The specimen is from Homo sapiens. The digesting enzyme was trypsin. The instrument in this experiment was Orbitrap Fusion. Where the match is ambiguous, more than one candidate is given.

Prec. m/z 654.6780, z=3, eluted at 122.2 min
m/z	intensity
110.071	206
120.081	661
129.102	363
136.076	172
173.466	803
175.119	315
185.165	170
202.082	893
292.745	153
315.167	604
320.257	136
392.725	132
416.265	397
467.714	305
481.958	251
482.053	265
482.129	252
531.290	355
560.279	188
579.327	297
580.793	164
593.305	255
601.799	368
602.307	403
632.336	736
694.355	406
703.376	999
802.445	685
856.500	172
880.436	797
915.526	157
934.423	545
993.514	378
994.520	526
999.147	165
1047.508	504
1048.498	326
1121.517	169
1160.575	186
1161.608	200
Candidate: FK(cm)DEQIDILVATDVAAR (fair)
Interpreted peaks: y1 (175.12) | y4 (416.27) | y5 (531.29) | y6 (632.34) | y7 (703.38) | y8 (802.45) | y9 (915.53) | b7 (934.42) | b7^2+ (467.71) | b8 (1047.51) | b9 (1160.58) | b9^2+ (580.79) | y8-18^2+ (392.73) | immonium F (120.08)